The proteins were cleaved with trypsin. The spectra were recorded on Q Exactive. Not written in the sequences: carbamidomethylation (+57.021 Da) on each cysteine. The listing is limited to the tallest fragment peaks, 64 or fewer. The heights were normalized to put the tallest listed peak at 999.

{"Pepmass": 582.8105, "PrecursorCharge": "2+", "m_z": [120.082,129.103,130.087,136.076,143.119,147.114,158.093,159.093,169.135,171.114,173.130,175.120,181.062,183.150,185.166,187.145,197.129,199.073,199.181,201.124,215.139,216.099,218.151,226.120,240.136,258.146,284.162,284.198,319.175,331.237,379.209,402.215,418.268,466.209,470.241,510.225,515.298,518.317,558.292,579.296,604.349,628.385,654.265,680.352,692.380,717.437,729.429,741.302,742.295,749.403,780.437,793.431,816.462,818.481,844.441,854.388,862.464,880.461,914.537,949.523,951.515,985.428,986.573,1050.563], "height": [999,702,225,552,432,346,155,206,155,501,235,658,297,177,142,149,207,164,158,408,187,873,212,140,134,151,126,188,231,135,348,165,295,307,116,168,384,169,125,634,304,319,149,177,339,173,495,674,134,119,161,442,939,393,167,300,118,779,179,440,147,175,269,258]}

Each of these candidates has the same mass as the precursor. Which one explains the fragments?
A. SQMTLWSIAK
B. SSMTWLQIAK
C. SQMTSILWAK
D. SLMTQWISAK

Pick A, SQMTLWSIAK.

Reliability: 99%
Peak assignments:
- y1-H2O, 129.10
- y1-NH3, 130.09
- y1, 147.11
- Imm-W, 159.09
- b2-NH3, 199.07
- y2-NH3, 201.12
- b2, 216.10
- y2, 218.15
- y3, 331.24
- y4, 418.27
- y5, 604.35
- y6, 717.44
- y7, 818.48
- y8, 949.52